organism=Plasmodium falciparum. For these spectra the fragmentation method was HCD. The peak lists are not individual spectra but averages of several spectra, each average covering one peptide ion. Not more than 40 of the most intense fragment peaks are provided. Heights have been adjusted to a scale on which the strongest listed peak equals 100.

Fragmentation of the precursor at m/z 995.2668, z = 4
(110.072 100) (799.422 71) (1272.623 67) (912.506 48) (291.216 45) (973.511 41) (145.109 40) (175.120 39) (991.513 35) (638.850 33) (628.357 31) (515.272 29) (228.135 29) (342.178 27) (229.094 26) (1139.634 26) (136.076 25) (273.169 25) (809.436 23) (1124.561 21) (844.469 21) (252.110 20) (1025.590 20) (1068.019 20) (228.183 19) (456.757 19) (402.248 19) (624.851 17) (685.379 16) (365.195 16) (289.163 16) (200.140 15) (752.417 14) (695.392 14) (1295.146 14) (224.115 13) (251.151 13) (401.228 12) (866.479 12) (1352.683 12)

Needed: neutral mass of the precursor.
The value is 3977.038 Da, the product of (m/z − 1.00728) and 4.

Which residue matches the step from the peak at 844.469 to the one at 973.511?
Here the gap is 129.042, a match for glutamate (E) with its residue mass of 129.043.

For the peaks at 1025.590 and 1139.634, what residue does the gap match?
Here the gap is 114.044, a match for asparagine (N) with its residue mass of 114.043.

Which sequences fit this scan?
{"(+144.10)-QQNLGNIINHLNNIITQC(+57.02)SNK(+144.10)PSDESQNIINR": "99%"}

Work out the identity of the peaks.
175.12 y1; 289.16 y2; 402.25 y3; 844.47 y7; 973.51 y8; 1272.62 y11; 1068.02 y17^2+; 1124.56 y18^2+; 1295.15 y21^2+; 273.17 b1; 401.23 b2; 515.27 b3; 628.36 b4; 685.38 b5; 799.42 b6; 912.51 b7; 1025.59 b8; 1139.63 b9; 638.85 b10^2+; 695.39 b11^2+; 752.42 b12^2+; 809.44 b13^2+; 200.14 internal-NL-CO; 224.12 internal-NH-CO; 228.14 internal-NL; 229.09 internal-NN; 251.15 internal-HL; 252.11 internal-NH; 342.18 internal-LNN; 365.20 internal-INH; 110.07 immonium H; 145.11 tag ion

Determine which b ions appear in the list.
b1, b2, b3, b4, b5, b6, b7, b8, b9, b10, b11, b12 and b13.

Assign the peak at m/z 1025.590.
m/z 1025.590 = b8; the first 8 residues (QQNLGNII), charge 1+.

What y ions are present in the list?
y1, y2, y3, y7, y8, y11, y17, y18 and y21.